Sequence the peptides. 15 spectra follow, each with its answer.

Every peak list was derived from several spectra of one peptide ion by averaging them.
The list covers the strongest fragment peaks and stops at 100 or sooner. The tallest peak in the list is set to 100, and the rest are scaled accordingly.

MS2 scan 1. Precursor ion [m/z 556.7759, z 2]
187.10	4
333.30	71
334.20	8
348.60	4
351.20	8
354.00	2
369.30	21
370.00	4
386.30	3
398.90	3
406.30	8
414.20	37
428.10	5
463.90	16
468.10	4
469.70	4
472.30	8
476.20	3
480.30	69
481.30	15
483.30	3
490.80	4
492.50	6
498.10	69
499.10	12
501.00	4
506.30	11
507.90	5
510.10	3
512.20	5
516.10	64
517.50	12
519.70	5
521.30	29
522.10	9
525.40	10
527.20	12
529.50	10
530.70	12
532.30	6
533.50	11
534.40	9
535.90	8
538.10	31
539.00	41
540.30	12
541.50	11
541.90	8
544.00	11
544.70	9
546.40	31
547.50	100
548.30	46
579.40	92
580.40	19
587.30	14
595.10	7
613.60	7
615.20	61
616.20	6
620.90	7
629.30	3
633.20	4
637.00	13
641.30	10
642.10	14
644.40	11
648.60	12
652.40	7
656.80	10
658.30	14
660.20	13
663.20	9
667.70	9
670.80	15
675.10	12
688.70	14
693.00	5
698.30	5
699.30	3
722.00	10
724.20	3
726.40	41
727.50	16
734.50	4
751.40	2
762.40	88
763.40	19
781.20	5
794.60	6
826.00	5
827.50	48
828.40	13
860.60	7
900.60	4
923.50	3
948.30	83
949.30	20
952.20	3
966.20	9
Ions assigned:
187.10 → b2
333.30 → y2
369.30 → b4-H2O
414.20 → y6²⁺
463.90 → y7²⁺
480.30 → y3
481.30 → y3 isotope
506.30 → a5
547.50 → parent-H2O²⁺
579.40 → y4
580.40 → y4 isotope
726.40 → y5
727.50 → y5 isotope
762.40 → b7-H2O
763.40 → b7-H2O isotope
827.50 → y6
828.40 → y6 isotope
What it could be:
#1 EGVTM[Oxidation]VFWK (0.99)
Backbone bonds with an ion: 6 of 8 | Protein match: Protein kish (ksh1, G2TRS3) | Order taken from the database: E1-G2, W8-K9

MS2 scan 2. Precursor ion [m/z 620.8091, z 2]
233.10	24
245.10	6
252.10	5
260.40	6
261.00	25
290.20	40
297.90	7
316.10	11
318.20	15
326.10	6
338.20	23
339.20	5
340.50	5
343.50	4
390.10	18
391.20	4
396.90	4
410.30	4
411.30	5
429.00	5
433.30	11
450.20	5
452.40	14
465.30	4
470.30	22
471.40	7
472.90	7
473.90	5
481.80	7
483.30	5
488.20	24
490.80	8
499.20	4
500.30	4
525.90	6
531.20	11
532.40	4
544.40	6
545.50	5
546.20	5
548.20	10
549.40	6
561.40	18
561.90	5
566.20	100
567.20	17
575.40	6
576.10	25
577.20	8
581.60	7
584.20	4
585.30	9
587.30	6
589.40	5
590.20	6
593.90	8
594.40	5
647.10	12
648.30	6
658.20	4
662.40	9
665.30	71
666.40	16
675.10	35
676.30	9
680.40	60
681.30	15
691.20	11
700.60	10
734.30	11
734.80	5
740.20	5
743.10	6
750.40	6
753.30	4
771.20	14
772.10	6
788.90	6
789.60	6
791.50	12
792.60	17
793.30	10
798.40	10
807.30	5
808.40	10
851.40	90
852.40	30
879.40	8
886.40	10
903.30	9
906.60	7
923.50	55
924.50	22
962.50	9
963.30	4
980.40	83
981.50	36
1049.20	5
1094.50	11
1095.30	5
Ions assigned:
233.10 → a2
261.00 → b2
338.20 → y2
390.10 → b3
391.20 → b3 isotope
490.80 → y7²⁺
548.20 → a4 or y4-H2O
566.20 → y4
567.20 → y4 isotope
576.10 → b4
577.20 → b4 isotope
665.30 → y5
666.40 → y5 isotope
851.40 → y6
852.40 → y6 isotope
886.40 → b7-NH3
903.30 → b7
980.40 → y7
981.50 → y7 isotope
What it could be:
#1 FLEWVNNYR (0.99)
Backbone bonds with an ion: 5 of 8 | Protein match: Probable secretory pathway GDP dissociation inhibitor 1 (gdi1, Q10305) | Order taken from the database: F1-L2, Y8-R9

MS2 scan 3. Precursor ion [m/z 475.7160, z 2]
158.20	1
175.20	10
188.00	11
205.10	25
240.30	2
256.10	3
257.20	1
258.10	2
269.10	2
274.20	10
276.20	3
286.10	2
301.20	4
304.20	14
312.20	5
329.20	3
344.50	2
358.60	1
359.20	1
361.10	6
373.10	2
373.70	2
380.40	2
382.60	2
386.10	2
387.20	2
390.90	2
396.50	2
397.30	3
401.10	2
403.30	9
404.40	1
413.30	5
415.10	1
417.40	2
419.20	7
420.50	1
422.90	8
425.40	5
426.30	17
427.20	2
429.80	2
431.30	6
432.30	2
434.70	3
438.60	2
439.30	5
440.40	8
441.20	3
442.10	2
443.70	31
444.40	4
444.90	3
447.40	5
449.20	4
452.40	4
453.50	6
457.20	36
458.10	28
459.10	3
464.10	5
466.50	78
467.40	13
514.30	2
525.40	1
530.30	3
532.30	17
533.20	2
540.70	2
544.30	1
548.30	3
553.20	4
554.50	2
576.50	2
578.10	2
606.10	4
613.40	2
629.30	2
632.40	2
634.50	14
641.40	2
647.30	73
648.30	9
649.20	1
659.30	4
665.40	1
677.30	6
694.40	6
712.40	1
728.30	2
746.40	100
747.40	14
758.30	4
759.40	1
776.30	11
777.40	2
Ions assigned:
175.20 → y1
205.10 → b2
274.20 → y2
276.20 → a3
304.20 → b3
403.30 → y3
404.40 → y3 isotope
419.20 → b4
466.50 → parent-H2O²⁺
530.30 → b5-H2O
532.30 → y4
533.20 → y4 isotope
548.30 → b5
629.30 → y5-H2O
647.30 → y5
648.30 → y5 isotope
659.30 → b6-H2O
677.30 → b6
746.40 → y6
747.40 → y6 isotope
758.30 → b7-H2O
759.40 → b7-H2O isotope
776.30 → b7
777.40 → b7 isotope
What it could be:
#1 GM[Oxidation]VDEEVR (0.99)
Backbone bonds with an ion: 6 of 7 | Protein match: Pyruvate dehydrogenase E1 component subunit alpha, mitochondrial (pda1, Q10489) | Order taken from the database: G1-M2

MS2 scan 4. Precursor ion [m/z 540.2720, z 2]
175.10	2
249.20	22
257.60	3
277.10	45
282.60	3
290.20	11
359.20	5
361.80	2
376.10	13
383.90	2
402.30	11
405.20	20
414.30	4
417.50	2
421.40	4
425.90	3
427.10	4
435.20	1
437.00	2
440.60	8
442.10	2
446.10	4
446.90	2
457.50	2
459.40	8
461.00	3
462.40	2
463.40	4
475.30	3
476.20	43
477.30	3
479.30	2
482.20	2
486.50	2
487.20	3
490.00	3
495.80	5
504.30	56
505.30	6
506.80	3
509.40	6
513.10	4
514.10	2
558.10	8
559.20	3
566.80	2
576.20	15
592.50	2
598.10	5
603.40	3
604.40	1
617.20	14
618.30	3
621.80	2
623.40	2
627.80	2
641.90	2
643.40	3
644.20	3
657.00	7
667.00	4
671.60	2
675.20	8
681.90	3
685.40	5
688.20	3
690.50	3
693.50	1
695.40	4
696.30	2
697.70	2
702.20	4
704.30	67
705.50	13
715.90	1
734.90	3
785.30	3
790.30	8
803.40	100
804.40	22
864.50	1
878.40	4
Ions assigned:
175.10 → y1
249.20 → a2
277.10 → b2
290.20 → y2
376.10 → b3
402.30 → y7²⁺
405.20 → y3
487.20 → y4-NH3
504.30 → y4
505.30 → y4 isotope
576.20 → b5
617.20 → y5
618.30 → y5 isotope
675.20 → b6
704.30 → y6
785.30 → y7-H2O
790.30 → b7
803.40 → y7
804.40 → y7 isotope
What it could be:
#1 FEVSLVDDR (0.99)
Backbone bonds with an ion: 7 of 8 | Protein match: Importin subunit beta-5 (kap114, Q10297) | Order taken from the database: F1-E2

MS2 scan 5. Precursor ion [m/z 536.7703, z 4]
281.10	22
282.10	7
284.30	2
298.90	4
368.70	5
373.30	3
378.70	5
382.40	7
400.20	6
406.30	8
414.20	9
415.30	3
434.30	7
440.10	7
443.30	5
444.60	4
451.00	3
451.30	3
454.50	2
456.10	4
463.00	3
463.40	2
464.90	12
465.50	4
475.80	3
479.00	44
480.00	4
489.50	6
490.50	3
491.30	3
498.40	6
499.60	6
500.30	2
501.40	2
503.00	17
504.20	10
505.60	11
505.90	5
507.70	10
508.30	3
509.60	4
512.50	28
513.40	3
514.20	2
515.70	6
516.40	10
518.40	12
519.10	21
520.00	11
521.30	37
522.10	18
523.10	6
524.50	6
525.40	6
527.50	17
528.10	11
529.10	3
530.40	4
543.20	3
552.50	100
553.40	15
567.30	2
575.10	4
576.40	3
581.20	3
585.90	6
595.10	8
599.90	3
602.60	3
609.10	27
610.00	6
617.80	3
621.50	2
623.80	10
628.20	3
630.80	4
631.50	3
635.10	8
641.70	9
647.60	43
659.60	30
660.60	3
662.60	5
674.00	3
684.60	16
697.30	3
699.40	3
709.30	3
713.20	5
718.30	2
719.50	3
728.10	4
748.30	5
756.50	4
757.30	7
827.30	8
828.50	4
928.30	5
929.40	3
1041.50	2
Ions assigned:
281.10 → b5²⁺
414.20 → b8²⁺
434.30 → y4
464.90 → b9²⁺
479.00 → y10²⁺
505.60 → y15³⁺
512.50 → b10-H2O²⁺
521.30 → b10²⁺
552.50 → y11²⁺
595.10 → b11²⁺
609.10 → y12²⁺
623.80 → y18³⁺
647.60 → y19³⁺
659.60 → y13²⁺
699.40 → y7
756.50 → y8
827.30 → b8 or b16²⁺
1041.50 → b10
What it could be:
#1 GM[Oxidation]AFHAPVTLFAEGAHGSLSK (0.99)
Backbone bonds with an ion: 11 of 20 | Protein match: Probable electron transfer flavoprotein-ubiquinone oxidoreductase, mitochondrial (SPAC20G8.04c, P87111) | Order taken from the database: G1-M2, F4-H5, P7-V8, A12-E13, A15-G17, S18-K21

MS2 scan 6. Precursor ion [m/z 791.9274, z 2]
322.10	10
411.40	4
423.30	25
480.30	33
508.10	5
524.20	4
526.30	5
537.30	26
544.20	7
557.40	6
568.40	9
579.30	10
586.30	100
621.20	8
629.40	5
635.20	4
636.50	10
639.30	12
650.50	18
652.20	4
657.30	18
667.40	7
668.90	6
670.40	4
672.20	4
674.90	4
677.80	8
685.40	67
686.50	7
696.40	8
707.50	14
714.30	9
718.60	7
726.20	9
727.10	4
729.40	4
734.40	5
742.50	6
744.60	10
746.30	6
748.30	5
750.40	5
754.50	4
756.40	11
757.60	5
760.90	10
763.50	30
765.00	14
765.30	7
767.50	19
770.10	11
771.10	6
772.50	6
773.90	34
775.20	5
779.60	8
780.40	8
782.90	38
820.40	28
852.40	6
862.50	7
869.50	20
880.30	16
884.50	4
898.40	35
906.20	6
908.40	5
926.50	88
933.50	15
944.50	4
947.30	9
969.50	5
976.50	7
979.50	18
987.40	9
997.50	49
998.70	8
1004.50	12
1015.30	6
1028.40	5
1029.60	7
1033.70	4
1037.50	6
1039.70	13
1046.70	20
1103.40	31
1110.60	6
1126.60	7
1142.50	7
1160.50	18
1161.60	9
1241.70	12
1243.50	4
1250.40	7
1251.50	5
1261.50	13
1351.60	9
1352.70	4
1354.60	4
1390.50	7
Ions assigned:
322.10 → y2
423.30 → y3
526.30 → b5-H2O
544.20 → b5
586.30 → y4
629.40 → a6
639.30 → b6-H2O
657.30 → b6
667.40 → y5-H2O
677.80 → y12²⁺
685.40 → y5
686.50 → y5 isotope
696.40 → b7-H2O
714.30 → b7
782.90 → parent-H2O²⁺
852.40 → y7-NH3
869.50 → y7
898.40 → b9
908.40 → y8-H2O
926.50 → y8
969.50 → a10
979.50 → b10-H2O
997.50 → b10
1039.70 → y9
1126.60 → y10
1142.50 → b11-H2O
1160.50 → b11
1161.60 → b11 isotope
1241.70 → y11
1261.50 → b12
What it could be:
#1 EVIDSLGAIVYTFR (0.99)
Backbone bonds with an ion: 10 of 13 | Protein match: Uncharacterized protein C19A8.11c (SPAC19A8.11c, O13827) | Order taken from the database: E1-V2, A8-I9, F13-R14

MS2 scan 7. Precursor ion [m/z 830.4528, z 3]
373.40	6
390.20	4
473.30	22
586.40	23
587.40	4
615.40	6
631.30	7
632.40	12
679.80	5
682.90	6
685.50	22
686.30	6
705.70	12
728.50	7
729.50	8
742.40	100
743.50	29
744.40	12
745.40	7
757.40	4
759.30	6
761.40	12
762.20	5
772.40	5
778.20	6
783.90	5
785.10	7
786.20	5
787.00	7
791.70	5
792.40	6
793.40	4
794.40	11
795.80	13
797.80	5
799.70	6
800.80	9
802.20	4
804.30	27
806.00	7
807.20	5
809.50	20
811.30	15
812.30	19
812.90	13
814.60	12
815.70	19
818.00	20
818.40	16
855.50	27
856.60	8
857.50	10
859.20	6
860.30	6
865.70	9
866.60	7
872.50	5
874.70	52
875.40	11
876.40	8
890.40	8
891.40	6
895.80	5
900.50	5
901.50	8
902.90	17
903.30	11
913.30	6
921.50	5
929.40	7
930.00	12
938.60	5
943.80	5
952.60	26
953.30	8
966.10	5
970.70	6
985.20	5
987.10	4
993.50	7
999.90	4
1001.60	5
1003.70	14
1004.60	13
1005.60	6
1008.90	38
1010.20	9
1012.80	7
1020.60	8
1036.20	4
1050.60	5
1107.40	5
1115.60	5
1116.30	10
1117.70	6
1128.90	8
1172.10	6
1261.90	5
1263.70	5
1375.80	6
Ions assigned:
390.20 → b3
473.30 → y5
586.40 → y6
587.40 → y6 isotope
632.40 → b5
685.50 → y7
729.50 → b6
742.40 → y8
761.40 → b12²⁺
818.00 → b13²⁺
855.50 → y9
856.60 → y9 isotope
865.70 → b14-H2O²⁺
874.70 → b14²⁺
902.90 → b15²⁺
930.00 → y17²⁺
952.60 → b16²⁺
1008.90 → b17²⁺
1050.60 → y19²⁺
What it could be:
#1 FELNQPFKPYEQLLGVLPAASK (0.99)
Backbone bonds with an ion: 9 of 21 | Protein match: 5'-3' exoribonuclease 2 (dhp1, P40848) | Order taken from the database: F1-L3, N4-Q5, F7-Q12, P18-K22

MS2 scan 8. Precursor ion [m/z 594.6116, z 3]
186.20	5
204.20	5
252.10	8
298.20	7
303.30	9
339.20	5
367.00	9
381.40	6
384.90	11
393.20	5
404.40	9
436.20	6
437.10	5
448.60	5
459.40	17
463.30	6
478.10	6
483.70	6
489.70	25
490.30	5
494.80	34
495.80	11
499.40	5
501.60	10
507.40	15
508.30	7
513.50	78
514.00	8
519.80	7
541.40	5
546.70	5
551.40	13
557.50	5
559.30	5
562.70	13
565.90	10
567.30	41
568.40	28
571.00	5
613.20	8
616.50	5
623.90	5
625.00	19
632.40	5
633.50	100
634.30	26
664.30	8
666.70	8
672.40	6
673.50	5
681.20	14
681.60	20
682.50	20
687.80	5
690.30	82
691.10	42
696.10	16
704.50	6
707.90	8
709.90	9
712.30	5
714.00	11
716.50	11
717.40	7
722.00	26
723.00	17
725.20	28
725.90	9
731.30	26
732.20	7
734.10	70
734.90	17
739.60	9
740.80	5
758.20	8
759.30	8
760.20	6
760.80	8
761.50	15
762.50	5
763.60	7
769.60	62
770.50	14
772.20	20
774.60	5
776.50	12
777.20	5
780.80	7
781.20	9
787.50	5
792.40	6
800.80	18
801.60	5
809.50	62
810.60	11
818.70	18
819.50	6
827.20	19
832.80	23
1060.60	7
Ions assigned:
204.20 → y2
298.20 → b3-H2O
303.30 → y3
404.40 → y4
459.40 → y8²⁺
489.70 → y13³⁺
494.80 → y9²⁺
513.50 → y14³⁺
567.30 → y5
613.20 → b6-H2O
633.50 → y11²⁺
704.50 → y6
734.10 → y13²⁺
761.50 → y7
762.50 → y7 isotope
769.60 → y14²⁺
809.50 → b15-H2O²⁺
827.20 → y15²⁺
What it could be:
#1 EDASNNYARGHYTVGK (0.99)
Backbone bonds with an ion: 12 of 15 | Order taken from the database: S4-N5, N6-Y7, G15-K16

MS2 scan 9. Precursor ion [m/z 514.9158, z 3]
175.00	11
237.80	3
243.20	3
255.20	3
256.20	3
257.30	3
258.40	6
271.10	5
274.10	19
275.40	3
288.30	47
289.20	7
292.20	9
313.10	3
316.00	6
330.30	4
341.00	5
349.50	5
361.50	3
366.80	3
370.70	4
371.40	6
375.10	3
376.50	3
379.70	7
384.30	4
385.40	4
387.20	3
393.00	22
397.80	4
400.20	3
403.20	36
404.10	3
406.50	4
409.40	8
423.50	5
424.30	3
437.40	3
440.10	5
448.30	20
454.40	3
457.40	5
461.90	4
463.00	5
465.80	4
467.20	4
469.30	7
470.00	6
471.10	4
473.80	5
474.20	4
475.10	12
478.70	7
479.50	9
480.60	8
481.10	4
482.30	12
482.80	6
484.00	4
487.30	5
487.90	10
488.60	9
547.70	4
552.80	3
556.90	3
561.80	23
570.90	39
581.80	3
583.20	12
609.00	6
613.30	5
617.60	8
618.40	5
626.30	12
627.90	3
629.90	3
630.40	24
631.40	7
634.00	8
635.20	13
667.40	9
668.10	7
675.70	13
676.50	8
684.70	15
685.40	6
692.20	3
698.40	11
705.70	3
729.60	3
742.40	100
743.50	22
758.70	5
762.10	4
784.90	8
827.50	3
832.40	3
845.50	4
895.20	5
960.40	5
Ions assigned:
175.00 → y1
274.10 → y2
292.20 → b5²⁺
393.00 → b7²⁺
403.20 → y3
404.10 → y3 isotope
448.30 → b8-H2O²⁺
561.80 → b10-H2O²⁺
570.90 → b10²⁺
583.20 → b5
626.30 → b11-H2O²⁺
630.40 → y5
631.40 → y5 isotope
635.20 → b11²⁺
675.70 → b12-H2O²⁺
684.70 → b12²⁺
698.40 → b6
845.50 → y7
960.40 → y8
What it could be:
#1 HIM[Oxidation]NADSQNLEVR (0.99)
Backbone bonds with an ion: 7 of 12 | Protein match: Tetratricopeptide repeat protein 1 (tpr1, O42668) | Order taken from the database: H1-A5, N9-L10

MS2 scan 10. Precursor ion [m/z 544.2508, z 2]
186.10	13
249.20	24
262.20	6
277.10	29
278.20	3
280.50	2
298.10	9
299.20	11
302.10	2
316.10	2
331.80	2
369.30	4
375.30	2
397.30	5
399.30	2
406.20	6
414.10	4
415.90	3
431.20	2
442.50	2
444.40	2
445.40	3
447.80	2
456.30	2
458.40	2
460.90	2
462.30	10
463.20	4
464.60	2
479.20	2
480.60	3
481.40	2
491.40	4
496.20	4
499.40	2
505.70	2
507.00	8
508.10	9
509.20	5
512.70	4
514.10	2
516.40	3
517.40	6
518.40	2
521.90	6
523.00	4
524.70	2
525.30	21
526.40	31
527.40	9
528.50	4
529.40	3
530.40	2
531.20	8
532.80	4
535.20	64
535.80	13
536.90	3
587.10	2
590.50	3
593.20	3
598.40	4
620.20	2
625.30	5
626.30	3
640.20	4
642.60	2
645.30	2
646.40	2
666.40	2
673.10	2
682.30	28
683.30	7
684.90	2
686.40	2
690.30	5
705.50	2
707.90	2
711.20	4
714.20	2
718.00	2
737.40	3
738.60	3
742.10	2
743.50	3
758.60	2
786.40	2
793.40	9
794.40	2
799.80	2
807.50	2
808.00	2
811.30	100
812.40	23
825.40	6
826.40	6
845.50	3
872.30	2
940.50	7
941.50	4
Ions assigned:
249.20 → a2
262.20 → y2
277.10 → b2
375.30 → y3
406.20 → b3
462.30 → y4
535.20 → parent-H2O²⁺
625.30 → y5
626.30 → b5
682.30 → y6
683.30 → y6 isotope
793.40 → y7-H2O
811.30 → y7
812.40 → y7 isotope
826.40 → b7
940.50 → y8
What it could be:
#1 FEEGYSLDK (0.99)
Backbone bonds with an ion: 7 of 8 | Protein match: Probable nucleolar complex protein 14 (nop14, O43051) | Order taken from the database: D8-K9

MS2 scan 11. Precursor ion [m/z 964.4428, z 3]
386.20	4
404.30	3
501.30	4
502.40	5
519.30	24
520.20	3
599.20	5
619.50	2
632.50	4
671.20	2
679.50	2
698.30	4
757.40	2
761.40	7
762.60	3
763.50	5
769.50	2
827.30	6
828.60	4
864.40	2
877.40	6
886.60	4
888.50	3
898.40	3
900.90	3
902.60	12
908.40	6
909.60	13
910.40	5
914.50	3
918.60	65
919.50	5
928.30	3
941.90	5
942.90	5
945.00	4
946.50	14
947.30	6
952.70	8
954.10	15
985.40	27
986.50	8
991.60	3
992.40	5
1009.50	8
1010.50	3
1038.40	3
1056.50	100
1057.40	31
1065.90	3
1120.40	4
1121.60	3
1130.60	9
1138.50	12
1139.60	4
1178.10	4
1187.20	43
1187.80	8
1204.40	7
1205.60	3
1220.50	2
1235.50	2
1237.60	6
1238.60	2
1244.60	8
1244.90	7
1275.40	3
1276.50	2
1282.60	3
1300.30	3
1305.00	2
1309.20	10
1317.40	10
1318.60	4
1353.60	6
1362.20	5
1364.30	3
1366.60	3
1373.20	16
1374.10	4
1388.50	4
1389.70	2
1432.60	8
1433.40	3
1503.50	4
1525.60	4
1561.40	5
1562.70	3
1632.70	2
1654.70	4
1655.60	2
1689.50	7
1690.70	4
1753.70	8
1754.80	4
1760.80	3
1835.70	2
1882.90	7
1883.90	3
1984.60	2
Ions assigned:
386.20 → y3-H2O
404.30 → y3
501.30 → y4-H2O
519.30 → y4
520.20 → y4 isotope
632.50 → y5
757.40 → b8
761.40 → y6
762.60 → y6 isotope
763.50 → b15²⁺
877.40 → b17²⁺
886.60 → b9
908.40 → y7
909.60 → y15-H2O²⁺
918.60 → y15²⁺
941.90 → b18²⁺
954.10 → y16²⁺
985.40 → b10
986.50 → b10 isotope
1009.50 → y8
1010.50 → y8 isotope
1056.50 → b11
1057.40 → b11 isotope
1120.40 → y9-H2O
1121.60 → y9-H2O isotope
1130.60 → b21²⁺
1138.50 → y9
1139.60 → y9 isotope
1187.20 → b22²⁺
1220.50 → y10-NH3
1237.60 → y10
1238.60 → y10 isotope
1244.60 → b23²⁺
1282.60 → b13
1309.20 → b24²⁺
1362.20 → y24²⁺
1366.60 → y11
1373.20 → b25²⁺
1525.60 → b15
1654.70 → b16
1655.60 → b16 isotope
1753.70 → b17
1754.80 → b17 isotope
1835.70 → y15
1882.90 → b18
1883.90 → b18 isotope
What it could be:
#1 APPPPPAEEVAPENEEVETM[Oxidation]EIDEQK (0.99)
Backbone bonds with an ion: 17 of 25 | Protein match: Heat shock protein homolog pss1 (pss1, O59838) | Order taken from the database: A1-P2, P3-E8, P12-E13, N14-E15

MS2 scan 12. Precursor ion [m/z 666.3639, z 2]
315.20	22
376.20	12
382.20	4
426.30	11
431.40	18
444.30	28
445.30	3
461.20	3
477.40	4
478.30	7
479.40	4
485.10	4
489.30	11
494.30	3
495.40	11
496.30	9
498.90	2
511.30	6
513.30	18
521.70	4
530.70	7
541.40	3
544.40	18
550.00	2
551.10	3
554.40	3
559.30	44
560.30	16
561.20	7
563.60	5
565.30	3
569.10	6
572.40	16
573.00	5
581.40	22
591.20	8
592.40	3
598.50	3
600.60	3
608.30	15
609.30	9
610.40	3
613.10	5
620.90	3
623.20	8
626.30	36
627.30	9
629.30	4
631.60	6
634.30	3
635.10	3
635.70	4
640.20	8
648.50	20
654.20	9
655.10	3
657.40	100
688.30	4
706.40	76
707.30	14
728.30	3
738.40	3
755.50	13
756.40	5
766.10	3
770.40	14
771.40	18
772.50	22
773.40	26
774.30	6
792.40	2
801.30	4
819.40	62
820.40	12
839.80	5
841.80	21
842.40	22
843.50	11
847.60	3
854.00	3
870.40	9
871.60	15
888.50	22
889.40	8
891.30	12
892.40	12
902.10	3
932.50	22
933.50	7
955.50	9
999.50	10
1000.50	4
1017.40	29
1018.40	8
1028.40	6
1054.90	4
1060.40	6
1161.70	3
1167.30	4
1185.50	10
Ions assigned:
315.20 → y3
382.20 → b4-H2O
444.30 → y4
445.30 → y4 isotope
513.30 → b5
559.30 → y5
560.30 → y5 isotope
581.40 → y10²⁺
608.30 → b6-H2O
626.30 → b6
627.30 → b6 isotope
657.40 → parent-H2O²⁺
688.30 → y6-H2O
706.40 → y6
707.30 → y6 isotope
755.50 → b7-H2O
773.40 → b7
774.30 → b7 isotope
819.40 → y7
820.40 → y7 isotope
870.40 → b8-H2O
888.50 → b8
889.40 → b8 isotope
932.50 → y8
933.50 → y8 isotope
999.50 → b9-H2O
1017.40 → b9
1018.40 → b9 isotope
1161.70 → y10
1185.50 → b11
What it could be:
#1 GLTQLLFDEPAK (0.99)
Backbone bonds with an ion: 8 of 11 | Protein match: Uncharacterized protein C11D3.14c (SPAC11D3.14c, Q10093) | Order taken from the database: G1-L2, T3-Q4, P10-A11

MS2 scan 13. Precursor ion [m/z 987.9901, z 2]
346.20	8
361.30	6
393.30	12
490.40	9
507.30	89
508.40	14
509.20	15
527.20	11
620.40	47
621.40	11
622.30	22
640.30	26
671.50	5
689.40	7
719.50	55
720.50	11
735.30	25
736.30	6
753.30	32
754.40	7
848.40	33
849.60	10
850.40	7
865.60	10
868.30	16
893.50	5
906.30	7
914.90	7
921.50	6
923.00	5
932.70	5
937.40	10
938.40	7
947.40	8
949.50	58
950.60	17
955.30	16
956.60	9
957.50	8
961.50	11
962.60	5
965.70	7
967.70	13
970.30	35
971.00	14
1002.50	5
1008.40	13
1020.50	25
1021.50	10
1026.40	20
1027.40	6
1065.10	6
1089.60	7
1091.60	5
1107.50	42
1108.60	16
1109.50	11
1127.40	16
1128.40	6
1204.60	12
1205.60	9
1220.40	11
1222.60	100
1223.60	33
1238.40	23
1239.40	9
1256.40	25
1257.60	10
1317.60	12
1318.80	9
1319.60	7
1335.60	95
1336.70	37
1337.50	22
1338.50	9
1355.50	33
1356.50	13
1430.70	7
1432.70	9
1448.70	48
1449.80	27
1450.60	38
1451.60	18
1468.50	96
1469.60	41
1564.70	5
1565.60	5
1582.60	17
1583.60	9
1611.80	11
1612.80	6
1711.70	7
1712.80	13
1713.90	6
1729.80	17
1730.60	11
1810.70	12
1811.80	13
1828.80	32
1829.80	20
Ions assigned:
393.30 → y3
507.30 → y4
508.40 → y4 isotope
509.20 → b4-H2O
527.20 → b4
620.40 → y5
621.40 → y5 isotope
622.30 → b5-H2O
640.30 → b5
719.50 → y6
720.50 → y6 isotope
735.30 → b6-H2O
753.30 → b6
754.40 → b6 isotope
848.40 → y7
849.60 → y7 isotope
868.30 → b7
921.50 → y16-H2O²⁺
937.40 → b8-H2O
938.40 → b8-H2O isotope
949.50 → y8
950.60 → y8 isotope
955.30 → b8
1002.50 → y9-H2O
1008.40 → b9-H2O
1020.50 → y9
1021.50 → y9 isotope
1026.40 → b9
1027.40 → b9 isotope
1089.60 → y10-H2O
1107.50 → y10
1108.60 → y10 isotope
1127.40 → b10
1128.40 → b10 isotope
1204.60 → y11-H2O
1205.60 → y11-H2O isotope
1222.60 → y11
1223.60 → y11 isotope
1238.40 → b11-H2O
1239.40 → b11-H2O isotope
1256.40 → b11
1257.60 → b11 isotope
1317.60 → y12-H2O
1335.60 → y12
1336.70 → y12 isotope
1355.50 → b12
1356.50 → b12 isotope
1430.70 → y13-H2O
1448.70 → y13
1449.80 → y13 isotope
1450.60 → b13-H2O
1451.60 → b13-H2O isotope
1468.50 → b13
1469.60 → b13 isotope
1564.70 → b14-H2O
1582.60 → b14
1583.60 → b14 isotope
1611.80 → y14
1612.80 → y14 isotope
1711.70 → b15-H2O
1712.80 → y15
1713.90 → y15 isotope
1729.80 → b15
1810.70 → b16-H2O
1828.80 → b16
1829.80 → b16 isotope
What it could be:
#1 DM[Oxidation]TYIIDSATEVINFVK (0.99)
Backbone bonds with an ion: 15 of 16 | Protein match: Homocitrate synthase, mitochondrial (lys4, Q9Y823) | Order taken from the database: D1-M2

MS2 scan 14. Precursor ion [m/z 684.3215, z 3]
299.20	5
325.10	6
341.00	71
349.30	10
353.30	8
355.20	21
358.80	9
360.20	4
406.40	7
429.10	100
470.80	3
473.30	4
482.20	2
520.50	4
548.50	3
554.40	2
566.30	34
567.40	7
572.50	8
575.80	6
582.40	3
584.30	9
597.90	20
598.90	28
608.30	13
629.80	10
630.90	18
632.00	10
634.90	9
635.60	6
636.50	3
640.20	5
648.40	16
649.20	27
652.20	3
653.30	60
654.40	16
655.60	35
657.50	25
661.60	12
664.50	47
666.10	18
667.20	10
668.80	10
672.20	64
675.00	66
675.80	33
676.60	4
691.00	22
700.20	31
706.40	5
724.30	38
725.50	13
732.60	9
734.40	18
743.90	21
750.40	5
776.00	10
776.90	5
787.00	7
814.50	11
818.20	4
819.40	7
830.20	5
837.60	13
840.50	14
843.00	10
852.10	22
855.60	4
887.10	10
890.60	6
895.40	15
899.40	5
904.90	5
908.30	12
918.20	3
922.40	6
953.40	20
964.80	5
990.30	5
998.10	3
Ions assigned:
349.30 → y3
406.40 → y4
566.30 → y5
567.40 → y5 isotope
572.50 → b11²⁺
584.30 → b5
598.90 → b12-H2O²⁺
653.30 → y6
654.40 → y6 isotope
655.60 → y13²⁺
664.50 → b13²⁺
691.00 → b14-H2O²⁺
700.20 → b14²⁺
706.40 → y7-H2O
724.30 → y7
734.40 → y15²⁺ or b15-H2O²⁺
814.50 → b16-H2O²⁺
819.40 → y8-H2O
837.60 → y8
852.10 → b17²⁺
895.40 → b18²⁺ or y18²⁺
908.30 → y9
953.40 → b9-H2O or b19²⁺
What it could be:
#1 DFLHATGTQTAALASC[Carbamidomethyl]GSDK (0.99)
Backbone bonds with an ion: 9 of 19 | Protein match: Ferric reductase transmembrane component 1 (frp1, Q04800) | Order taken from the database: D1-A5, T6-G7, T8-A11, S18-K20

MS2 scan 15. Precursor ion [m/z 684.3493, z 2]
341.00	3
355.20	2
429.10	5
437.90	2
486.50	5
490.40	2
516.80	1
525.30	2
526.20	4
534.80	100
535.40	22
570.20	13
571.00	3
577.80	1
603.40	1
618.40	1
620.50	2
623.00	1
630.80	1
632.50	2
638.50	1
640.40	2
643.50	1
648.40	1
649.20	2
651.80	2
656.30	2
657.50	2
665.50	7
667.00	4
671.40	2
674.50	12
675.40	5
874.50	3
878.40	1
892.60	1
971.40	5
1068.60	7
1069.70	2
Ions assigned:
437.90 → y8²⁺
486.50 → y9²⁺
490.40 → y4
534.80 → y10²⁺
570.20 → y11²⁺
874.50 → y8
971.40 → y9
1068.60 → y10
1069.70 → y10 isotope
What it could be:
#1 EVAPPPSSINSNR (0.99)
Backbone bonds with an ion: 5 of 12 | Protein match: Probable Rho-GTPase-activating protein 7 (rga7, O94466) | Order taken from the database: E1-V2, P6-I9, N10-R13

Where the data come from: Material from Schizosaccharomyces pombe was analysed. Which fragmentation method? CID. Low-resolution MS/MS; allow 0.5 m/z on fragment masses.